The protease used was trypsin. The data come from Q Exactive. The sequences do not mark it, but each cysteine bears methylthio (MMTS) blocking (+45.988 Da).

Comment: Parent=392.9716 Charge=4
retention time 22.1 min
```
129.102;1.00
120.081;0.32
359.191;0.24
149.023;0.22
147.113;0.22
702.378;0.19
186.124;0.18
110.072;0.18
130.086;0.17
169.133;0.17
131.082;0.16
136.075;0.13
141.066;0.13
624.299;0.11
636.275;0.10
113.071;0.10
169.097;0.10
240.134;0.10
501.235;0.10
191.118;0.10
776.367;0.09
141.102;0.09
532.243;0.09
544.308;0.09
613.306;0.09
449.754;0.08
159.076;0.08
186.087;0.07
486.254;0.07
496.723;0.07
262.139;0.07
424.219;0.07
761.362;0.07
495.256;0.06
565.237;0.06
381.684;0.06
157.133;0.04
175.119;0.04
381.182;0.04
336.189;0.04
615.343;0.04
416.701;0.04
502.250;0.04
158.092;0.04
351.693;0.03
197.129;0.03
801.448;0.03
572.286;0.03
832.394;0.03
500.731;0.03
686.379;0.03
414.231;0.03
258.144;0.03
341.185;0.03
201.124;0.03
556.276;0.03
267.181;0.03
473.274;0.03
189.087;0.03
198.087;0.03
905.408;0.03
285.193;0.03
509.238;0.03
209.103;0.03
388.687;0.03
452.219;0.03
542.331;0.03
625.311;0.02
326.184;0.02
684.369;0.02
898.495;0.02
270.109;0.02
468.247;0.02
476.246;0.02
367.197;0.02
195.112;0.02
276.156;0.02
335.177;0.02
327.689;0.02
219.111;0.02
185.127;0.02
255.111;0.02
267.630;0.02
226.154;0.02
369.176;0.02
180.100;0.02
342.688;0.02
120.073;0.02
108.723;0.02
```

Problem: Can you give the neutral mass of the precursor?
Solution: In daltons, 1567.857, from (m/z − 1.00728) × 4.

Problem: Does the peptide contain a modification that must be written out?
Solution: None.

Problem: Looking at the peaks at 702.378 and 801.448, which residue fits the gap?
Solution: The spacing of 99.070 matches valine (V), whose residue mass is 99.068.

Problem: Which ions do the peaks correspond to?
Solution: 147.11 y_1 | 262.14 y_2 | 359.19 y_3 | 180.10 y_3²⁺ | 544.31 y_5 | 702.38 y_7 | 351.69 y_7²⁺ | 801.45 y_8 | 898.50 y_9 | 449.75 y_9²⁺ | 186.12 b_2 | 285.19 b_3 | 414.23 b_4 | 542.33 b_5 | 336.19 b_6²⁺ | 129.10 y_1-H2O | 130.09 y_1-NH3 | 341.19 y_3-H2O | 684.37 y_7-H2O | 342.69 y_7-H2O²⁺ | 169.10 b_2-NH3 | 267.18 b_3-H2O | 240.13 internal VGT-H2O | 258.14 internal VGT | 486.25 internal VEKE

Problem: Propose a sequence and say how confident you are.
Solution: GKVEKEPVGTGKPDK
Confidence: very high

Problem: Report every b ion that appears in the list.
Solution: b2, b3, b4, b5 and b6.

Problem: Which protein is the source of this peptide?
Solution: Ribosome biogenesis protein TSR1 (TSR1, Q07381), residues 33 to 47.

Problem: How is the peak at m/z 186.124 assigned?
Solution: You are looking at b_2 at m/z 186.124, which corresponds to the first 2 residues (GK), charge 1+.